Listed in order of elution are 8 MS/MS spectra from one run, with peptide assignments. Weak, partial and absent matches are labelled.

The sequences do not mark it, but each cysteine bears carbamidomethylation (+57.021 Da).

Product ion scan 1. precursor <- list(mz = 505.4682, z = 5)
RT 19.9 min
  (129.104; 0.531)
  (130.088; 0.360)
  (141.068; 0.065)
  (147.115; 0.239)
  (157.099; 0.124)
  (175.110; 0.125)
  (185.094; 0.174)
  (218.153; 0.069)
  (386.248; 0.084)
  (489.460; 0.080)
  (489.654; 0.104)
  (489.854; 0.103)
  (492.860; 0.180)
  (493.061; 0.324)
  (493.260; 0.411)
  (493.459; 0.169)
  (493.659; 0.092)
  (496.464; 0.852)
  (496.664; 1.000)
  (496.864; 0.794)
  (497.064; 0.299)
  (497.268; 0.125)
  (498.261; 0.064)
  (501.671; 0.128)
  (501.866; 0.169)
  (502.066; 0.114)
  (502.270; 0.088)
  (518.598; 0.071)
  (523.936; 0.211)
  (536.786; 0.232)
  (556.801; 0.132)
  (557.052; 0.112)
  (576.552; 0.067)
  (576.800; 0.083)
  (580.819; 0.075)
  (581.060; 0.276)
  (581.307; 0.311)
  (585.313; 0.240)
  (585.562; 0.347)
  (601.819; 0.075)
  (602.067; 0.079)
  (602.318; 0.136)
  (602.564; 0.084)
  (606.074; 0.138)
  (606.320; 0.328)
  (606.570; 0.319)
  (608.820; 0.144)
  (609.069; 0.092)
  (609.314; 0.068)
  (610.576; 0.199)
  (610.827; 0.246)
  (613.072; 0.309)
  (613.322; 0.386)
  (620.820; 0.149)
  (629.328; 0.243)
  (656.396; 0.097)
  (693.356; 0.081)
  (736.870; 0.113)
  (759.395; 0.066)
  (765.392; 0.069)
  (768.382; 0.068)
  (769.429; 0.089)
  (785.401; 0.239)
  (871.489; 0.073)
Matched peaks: none made
Top candidate: unknown

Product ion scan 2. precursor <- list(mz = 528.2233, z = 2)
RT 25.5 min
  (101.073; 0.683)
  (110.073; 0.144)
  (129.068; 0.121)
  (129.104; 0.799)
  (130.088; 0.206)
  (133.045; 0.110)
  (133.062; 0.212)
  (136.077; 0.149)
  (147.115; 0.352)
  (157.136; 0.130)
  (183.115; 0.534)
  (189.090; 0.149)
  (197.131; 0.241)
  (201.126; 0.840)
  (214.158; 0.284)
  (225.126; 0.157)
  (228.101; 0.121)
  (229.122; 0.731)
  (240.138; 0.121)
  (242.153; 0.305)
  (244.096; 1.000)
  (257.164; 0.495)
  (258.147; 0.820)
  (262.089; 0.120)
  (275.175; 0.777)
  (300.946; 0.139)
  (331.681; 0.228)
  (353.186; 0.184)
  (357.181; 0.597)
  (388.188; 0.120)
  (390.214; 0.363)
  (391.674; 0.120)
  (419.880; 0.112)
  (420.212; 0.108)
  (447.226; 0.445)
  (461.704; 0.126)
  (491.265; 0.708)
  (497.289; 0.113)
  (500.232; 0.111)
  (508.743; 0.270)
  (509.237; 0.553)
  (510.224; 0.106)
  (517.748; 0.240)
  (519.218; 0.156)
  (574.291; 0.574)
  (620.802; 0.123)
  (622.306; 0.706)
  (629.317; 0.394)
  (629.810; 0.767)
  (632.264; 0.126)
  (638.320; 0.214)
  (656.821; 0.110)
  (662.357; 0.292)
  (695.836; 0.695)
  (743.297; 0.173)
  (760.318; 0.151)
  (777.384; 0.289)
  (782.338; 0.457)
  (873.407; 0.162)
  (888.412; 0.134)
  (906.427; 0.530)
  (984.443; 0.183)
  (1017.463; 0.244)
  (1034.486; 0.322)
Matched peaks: 390.214 -> y4, 491.265 -> y5 +T, 622.306 -> y6 +M, 782.338 -> y7 +C, 391.674 -> y7^2, 461.704 -> y9-H2O^2, 519.218 -> p-H2O^2, 133.045 -> imm. C(cam)
Top candidate: N[Deamidated]GTCMTSAGR
Est. probability: 80%

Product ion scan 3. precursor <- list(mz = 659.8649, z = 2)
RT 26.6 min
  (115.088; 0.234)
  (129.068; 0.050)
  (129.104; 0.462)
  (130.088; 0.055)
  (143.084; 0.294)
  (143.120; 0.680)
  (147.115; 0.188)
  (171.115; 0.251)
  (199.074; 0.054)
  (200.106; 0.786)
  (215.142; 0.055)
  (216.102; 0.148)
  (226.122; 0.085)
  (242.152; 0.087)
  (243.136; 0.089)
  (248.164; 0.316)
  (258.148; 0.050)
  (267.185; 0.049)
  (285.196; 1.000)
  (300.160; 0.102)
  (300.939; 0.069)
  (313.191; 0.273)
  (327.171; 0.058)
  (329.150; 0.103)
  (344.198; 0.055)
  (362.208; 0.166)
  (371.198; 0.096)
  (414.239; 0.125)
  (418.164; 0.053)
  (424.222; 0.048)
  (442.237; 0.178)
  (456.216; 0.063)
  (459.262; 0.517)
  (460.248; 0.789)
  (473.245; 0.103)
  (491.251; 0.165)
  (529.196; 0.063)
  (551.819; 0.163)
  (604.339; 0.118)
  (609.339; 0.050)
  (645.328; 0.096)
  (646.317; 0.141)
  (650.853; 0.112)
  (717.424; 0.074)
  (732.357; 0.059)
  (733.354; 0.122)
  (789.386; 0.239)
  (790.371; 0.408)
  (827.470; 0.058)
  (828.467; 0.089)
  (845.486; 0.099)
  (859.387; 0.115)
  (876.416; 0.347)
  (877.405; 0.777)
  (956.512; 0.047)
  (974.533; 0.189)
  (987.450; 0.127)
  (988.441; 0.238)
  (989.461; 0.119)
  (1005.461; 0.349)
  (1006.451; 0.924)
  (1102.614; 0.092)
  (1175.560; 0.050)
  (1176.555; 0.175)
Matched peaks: 147.115 -> y1 +K, 362.208 -> y3 +SQ, 491.251 -> y4 +E, 604.339 -> y5 +I, 717.424 -> y6 +L, 845.486 -> y7 +Q, 974.533 -> y8 +E, 1102.614 -> y9 +K, 551.819 -> y9^2, 216.102 -> b2 +TN, 344.198 -> b3 +K, 473.245 -> b4 +E, 827.470 -> b7 +QLI, 414.239 -> b7^2, 956.512 -> b8 +E, 129.104 -> y1-H2O, 130.088 -> y1-NH3, 258.148 -> y2-NH3, 828.467 -> y7-NH3, 199.074 -> b2-NH3, 327.171 -> b3-NH3, 456.216 -> b4-NH3, 650.853 -> p-NH3^2
Top candidate: TNKEQLIESQK via the M+1 peak
Est. probability: 99%
Matched intensity: 21%

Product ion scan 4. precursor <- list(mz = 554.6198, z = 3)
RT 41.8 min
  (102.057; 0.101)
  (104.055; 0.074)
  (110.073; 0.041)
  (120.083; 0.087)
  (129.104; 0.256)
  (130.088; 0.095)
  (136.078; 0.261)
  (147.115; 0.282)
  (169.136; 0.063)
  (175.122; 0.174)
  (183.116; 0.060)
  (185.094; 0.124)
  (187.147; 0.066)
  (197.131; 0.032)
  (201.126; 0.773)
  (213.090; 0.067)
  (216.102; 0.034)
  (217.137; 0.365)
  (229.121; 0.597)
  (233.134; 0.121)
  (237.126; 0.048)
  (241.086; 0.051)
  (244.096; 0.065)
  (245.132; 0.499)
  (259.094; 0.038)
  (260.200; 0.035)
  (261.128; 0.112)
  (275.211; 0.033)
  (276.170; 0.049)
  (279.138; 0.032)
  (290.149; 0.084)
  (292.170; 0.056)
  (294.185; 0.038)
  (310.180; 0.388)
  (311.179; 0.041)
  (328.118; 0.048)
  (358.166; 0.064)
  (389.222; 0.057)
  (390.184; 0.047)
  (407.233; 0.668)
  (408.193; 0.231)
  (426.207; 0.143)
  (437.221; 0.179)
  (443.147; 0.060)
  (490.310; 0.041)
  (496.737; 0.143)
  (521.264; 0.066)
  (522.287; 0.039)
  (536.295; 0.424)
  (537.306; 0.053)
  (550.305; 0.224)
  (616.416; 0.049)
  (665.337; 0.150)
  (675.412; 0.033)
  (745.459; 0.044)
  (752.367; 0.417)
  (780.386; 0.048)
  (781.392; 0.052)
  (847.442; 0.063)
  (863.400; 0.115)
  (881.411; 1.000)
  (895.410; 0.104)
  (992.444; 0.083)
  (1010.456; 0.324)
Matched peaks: 147.115 -> y1 +K, 275.211 -> y2 +K, 616.416 -> y5 +DIL, 745.459 -> y6 +E, 781.392 -> y14^2, 521.264 -> y14^3, 197.131 -> b2 +VP, 311.179 -> b3 +N, 426.207 -> b4 +D, 129.104 -> y1-H2O, 130.088 -> y1-NH3, 522.287 -> y9-H2O^2, 408.193 -> b4-H2O, 169.136 -> a2, 102.057 -> imm. E, 104.055 -> imm. M
Top candidate: VPNDSSANMEDILKK via the M+1 peak
Est. probability: 80%

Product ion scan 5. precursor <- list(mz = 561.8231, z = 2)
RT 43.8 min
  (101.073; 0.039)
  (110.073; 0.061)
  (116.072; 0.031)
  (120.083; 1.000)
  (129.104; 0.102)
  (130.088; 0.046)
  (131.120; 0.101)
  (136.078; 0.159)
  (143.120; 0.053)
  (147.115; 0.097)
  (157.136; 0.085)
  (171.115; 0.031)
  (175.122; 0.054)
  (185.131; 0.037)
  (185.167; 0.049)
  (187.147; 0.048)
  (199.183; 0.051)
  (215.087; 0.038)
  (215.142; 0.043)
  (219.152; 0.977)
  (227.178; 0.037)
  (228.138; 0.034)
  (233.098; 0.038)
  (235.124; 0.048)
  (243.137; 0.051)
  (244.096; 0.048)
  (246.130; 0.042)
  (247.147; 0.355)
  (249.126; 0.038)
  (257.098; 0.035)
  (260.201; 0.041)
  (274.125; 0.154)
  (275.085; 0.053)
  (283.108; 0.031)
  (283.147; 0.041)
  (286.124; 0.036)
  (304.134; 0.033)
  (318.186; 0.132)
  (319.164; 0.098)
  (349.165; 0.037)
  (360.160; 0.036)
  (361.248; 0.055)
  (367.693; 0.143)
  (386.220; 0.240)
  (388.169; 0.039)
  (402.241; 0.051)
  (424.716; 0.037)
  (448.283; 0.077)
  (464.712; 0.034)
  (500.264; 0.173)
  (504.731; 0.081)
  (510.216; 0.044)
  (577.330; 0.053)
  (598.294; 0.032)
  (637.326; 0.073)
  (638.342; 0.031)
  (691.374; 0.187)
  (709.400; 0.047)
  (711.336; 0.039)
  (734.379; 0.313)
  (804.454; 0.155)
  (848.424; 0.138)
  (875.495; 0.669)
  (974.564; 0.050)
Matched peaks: 147.115 -> y1 +K, 260.201 -> y2 +L, 361.248 -> y3 +T, 448.283 -> y4 +S, 577.330 -> y5 +E, 691.374 -> y6 +N, 804.454 -> y7 +L, 875.495 -> y8 +A, 974.564 -> y9 +V, 247.147 -> b2 +FV, 318.186 -> b3 +A, 129.104 -> y1-H2O, 130.088 -> y1-NH3, 219.152 -> a2, 143.120 -> internal-VA-CO, 157.136 -> internal-AL-CO, 171.115 -> internal-VA, 185.131 -> internal-AL, 187.147 -> internal-TL-CO, 215.142 -> internal-TL, 228.138 -> internal-LN, 244.096 -> internal-NE, 120.083 -> imm. F
Top candidate: FVALNESTLK via the M+1 peak
Est. probability: 99%
Matched intensity: 60%

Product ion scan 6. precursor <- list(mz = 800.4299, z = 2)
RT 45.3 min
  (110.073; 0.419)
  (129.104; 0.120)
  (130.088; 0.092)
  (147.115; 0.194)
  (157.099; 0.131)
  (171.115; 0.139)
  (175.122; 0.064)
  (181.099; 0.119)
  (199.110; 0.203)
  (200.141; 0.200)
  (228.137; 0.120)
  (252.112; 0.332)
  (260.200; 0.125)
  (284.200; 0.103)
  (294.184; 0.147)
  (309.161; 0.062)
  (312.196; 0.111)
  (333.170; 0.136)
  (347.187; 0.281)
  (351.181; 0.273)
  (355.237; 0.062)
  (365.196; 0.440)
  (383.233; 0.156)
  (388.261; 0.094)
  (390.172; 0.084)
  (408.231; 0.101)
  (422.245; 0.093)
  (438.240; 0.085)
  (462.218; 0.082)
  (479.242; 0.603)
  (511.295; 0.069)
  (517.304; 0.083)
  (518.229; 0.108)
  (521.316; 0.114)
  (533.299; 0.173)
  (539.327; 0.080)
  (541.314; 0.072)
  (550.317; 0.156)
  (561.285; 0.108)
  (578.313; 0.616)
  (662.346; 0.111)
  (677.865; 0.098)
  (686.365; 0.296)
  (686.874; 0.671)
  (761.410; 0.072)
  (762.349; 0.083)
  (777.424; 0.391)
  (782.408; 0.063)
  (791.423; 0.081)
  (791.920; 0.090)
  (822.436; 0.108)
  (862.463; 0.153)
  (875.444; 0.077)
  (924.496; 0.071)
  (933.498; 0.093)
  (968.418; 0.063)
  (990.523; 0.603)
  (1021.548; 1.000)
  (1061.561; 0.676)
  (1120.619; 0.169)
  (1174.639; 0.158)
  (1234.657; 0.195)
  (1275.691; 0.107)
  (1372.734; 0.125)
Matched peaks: 147.115 -> y1 +K, 260.200 -> y2 +I, 388.261 -> y3 +Q, 517.304 -> y4 +E, 777.424 -> y6 +PY, 924.496 -> y7 +F, 1021.548 -> y8 +P, 1120.619 -> y9 +V, 1234.657 -> y10 +N, 686.365 -> y11^2 +H, 228.137 -> b2 +NI, 365.196 -> b3 +H, 479.242 -> b4 +N, 578.313 -> b5 +V, 822.436 -> b7 +PF, 129.104 -> y1-H2O, 130.088 -> y1-NH3, 347.187 -> b3-H2O, 462.218 -> b4-NH3, 561.285 -> b5-NH3, 200.141 -> a2, 550.317 -> a5, 791.423 -> p-NH3^2, 252.112 -> internal-HN, 351.181 -> internal-HNV, 390.172 -> internal-PYE, 518.229 -> internal-PYEQ, 110.073 -> imm. H, 791.920 -> p-NH3^2 M+1
Top candidate: NIHNVPFPYEQIK via the M+1 peak
Est. probability: 99%
Matched intensity: 56%

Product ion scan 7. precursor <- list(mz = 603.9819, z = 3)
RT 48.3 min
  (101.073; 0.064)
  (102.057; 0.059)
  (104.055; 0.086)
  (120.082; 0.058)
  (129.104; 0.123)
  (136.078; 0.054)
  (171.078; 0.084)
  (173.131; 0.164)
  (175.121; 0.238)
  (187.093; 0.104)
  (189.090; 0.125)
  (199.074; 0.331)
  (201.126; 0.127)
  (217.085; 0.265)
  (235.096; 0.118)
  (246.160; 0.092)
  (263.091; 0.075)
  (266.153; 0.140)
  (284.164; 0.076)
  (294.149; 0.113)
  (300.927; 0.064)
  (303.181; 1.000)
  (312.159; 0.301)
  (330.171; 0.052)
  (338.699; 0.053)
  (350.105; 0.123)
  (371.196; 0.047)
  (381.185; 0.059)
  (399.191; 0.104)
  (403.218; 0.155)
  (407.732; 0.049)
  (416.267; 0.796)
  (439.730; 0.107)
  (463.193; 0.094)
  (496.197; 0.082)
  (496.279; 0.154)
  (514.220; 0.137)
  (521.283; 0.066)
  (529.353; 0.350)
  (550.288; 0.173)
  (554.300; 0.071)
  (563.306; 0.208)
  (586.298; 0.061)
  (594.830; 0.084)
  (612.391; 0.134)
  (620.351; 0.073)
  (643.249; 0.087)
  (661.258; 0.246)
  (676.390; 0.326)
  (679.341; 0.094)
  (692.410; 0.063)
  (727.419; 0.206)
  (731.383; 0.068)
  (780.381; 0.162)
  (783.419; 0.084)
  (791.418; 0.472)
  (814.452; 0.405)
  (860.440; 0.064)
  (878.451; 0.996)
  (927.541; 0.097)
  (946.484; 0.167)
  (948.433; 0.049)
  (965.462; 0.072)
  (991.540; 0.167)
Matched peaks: 175.121 -> y1 +R, 403.218 -> y3 +PM, 550.288 -> y4 +F, 780.381 -> y6 +TE, 965.462 -> y8 +GQ, 731.383 -> b6, 948.433 -> y8-NH3, 586.298 -> b5-NH3, 101.073 -> imm. Q, 102.057 -> imm. E, 104.055 -> imm. M, 120.082 -> imm. F
Top candidate: MKETLQLGQTEFPMR via the M+1 peak
Est. probability: 90%
Matched intensity: 11%

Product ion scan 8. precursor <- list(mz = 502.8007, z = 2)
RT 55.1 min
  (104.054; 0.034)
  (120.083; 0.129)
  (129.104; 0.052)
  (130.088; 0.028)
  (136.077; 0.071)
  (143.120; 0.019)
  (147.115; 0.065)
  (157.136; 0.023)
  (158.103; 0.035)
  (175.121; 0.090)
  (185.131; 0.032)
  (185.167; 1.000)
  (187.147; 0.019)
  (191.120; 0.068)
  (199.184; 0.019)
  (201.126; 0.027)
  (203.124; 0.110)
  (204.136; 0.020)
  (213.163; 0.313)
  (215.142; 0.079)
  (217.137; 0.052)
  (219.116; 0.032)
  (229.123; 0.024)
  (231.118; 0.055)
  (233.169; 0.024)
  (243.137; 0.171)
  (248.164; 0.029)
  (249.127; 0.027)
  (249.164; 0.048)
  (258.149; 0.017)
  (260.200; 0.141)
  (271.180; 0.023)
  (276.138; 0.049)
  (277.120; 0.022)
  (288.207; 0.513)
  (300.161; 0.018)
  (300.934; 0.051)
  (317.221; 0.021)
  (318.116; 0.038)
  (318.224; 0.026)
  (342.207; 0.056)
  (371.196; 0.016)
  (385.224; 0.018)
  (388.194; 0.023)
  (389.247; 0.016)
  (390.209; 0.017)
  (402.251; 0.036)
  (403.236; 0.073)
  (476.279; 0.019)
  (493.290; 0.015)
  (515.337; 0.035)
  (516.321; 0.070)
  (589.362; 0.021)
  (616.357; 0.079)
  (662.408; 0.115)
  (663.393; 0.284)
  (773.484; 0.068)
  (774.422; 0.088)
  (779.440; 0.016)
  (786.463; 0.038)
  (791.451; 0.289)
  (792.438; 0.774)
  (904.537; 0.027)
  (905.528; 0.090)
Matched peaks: 175.121 -> y1 +R, 288.207 -> y2 +L, 403.236 -> y3 +N[Deamidated], 516.321 -> y4 +I, 663.393 -> y5 +F, 792.438 -> y6 +E, 905.528 -> y7 +I, 213.163 -> b2 +VI, 342.207 -> b3 +E, 271.180 -> y2-NH3, 385.224 -> y3-H2O, 774.422 -> y6-H2O, 185.167 -> a2, 201.126 -> internal-IN[Deamidated]-CO, 215.142 -> internal-IE-CO, 229.123 -> internal-IN[Deamidated], 243.137 -> internal-IE, 249.127 -> internal-EF-CO, 277.120 -> internal-EF, 390.209 -> internal-IEF, 120.083 -> imm. F
Top candidate: VIEFIN[Deamidated]LR
Est. probability: 98%
Matched intensity: 66%

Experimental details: Proteolysis was carried out with trypsin. Instrument: Q Exactive HF-X; fragmentation: HCD.